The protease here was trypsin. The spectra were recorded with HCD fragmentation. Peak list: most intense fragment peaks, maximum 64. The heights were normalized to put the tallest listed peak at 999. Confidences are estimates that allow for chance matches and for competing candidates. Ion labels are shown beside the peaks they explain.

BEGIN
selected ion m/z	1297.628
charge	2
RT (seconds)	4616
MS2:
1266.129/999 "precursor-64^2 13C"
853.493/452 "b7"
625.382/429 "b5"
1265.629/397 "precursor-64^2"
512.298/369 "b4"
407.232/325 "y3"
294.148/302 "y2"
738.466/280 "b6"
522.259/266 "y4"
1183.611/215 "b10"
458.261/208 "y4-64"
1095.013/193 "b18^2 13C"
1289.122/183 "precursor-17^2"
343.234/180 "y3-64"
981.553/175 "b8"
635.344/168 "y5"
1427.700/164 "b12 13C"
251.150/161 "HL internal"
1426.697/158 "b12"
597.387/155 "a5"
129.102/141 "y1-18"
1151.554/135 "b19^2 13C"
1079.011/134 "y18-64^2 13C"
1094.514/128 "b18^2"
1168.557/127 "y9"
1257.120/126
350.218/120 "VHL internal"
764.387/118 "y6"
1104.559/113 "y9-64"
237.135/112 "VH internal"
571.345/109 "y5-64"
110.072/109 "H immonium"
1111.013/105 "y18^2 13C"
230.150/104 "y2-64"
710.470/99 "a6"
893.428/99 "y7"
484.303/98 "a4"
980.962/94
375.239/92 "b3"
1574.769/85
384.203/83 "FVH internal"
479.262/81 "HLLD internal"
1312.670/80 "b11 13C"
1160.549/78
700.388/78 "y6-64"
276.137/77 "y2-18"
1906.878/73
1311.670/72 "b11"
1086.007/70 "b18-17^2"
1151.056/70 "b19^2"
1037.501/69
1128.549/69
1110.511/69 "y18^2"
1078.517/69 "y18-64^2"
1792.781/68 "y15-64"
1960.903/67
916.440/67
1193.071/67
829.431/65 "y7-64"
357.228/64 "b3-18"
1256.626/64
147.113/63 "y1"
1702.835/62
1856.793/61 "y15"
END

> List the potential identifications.
#1 KFVHLLDQSDQDFQEELDLM[Oxidation]K (99%)

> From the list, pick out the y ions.
y1, y2, y3, y4, y5, y6, y7, y9, y15 and y18.